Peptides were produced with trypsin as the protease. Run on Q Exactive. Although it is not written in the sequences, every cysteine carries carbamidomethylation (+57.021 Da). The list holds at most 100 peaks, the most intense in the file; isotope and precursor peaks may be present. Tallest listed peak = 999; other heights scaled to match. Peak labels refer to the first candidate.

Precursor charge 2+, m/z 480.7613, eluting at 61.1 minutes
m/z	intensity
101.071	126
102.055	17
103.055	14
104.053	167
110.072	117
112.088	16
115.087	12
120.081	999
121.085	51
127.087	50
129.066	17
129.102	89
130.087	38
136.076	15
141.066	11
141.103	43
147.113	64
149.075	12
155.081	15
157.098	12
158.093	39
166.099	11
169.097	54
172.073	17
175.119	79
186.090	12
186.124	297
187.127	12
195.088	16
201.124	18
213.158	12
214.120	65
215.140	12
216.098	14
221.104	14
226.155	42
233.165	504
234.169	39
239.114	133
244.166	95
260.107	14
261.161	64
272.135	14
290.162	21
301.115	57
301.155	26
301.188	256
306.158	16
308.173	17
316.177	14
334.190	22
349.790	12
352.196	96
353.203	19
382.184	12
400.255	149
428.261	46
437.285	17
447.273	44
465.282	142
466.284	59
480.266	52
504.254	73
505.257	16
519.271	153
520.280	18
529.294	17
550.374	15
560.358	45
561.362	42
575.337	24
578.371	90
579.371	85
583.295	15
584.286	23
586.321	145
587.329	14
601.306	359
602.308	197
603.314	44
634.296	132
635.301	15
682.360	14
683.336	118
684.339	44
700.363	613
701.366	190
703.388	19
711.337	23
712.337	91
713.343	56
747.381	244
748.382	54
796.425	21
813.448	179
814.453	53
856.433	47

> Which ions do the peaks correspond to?
immonium E at 102.055, immonium F at 120.081, immonium F+i at 121.085, internal-GP-CO at 127.087, y1-H2O at 129.102, y1-NH3 at 130.087, y1 at 147.113, internal-GP at 155.081, internal-VG at 157.098, internal-NG at 172.073, y2-H2O at 226.155, a2 at 233.165, a2+i at 234.169, y2 at 244.166, b2 at 261.161, internal-NGE at 301.115, y3 at 301.188, y4 at 400.255, y5 at 529.294, y6 at 586.321, y6+i at 587.329, y7-H2O at 682.360, y7-NH3 at 683.336, y7-NH3+i at 684.339, y7 at 700.363, y7+i at 701.366, y8-NH3 at 796.425, y8 at 813.448, y8+i at 814.453

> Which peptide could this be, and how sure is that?
  FLNGEVGPK, 0.99
Probable co-eluting peptide: HTIILMQPSQNR, charge 3, m/z 479.93; its peaks: y1 at 175.119, b2 at 239.114, b3 at 352.196, b4 at 465.282, y4 at 504.254, b5 at 578.371, y5 at 601.306